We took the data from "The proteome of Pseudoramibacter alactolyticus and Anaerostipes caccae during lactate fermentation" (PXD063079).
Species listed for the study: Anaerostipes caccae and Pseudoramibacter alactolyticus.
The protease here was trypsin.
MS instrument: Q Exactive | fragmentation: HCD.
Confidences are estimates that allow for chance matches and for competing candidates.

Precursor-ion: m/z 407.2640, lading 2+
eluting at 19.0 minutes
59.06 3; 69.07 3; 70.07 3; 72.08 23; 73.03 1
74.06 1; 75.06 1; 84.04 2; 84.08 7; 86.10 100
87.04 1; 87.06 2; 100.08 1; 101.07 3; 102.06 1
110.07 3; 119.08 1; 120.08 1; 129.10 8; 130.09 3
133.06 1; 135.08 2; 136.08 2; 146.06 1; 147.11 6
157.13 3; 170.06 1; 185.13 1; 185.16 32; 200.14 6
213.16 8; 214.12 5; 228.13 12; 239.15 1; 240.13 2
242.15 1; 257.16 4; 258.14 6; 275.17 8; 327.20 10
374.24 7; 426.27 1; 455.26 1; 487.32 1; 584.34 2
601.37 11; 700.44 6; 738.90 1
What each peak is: 147.11: y1; 275.17: y2; 374.24: y3; 487.32: y4; 601.37: y5; 700.44: y6; 213.16: b2; 327.20: b3; 129.10: y1-H2O; 130.09: y1-NH3; 257.16: y2-H2O; 258.14: y2-NH3; 584.34: y5-NH3; 185.16: a2; 200.14: int(NI-CO); 214.12: int(VN); 228.13: int(NI); 426.27: int(VNIV); 455.26: int(NIVQ); 72.08: imm(V); 84.04: imm(Q-NH3); 84.08: imm(K-NH3); 86.10: imm(L/I); 87.06: imm(N); 101.07: imm(Q)
Best hit: IVNIVQK
Chance of being right: 0.99
Competing matches: nothing close
Formula: C37H68N10O10; Mass error: +1.8 ppm; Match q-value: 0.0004; From protein: Leucine--tRNA ligase (leuS, B0MC69); Organism: Anaerostipes caccae; Observed mass: 812.513 Da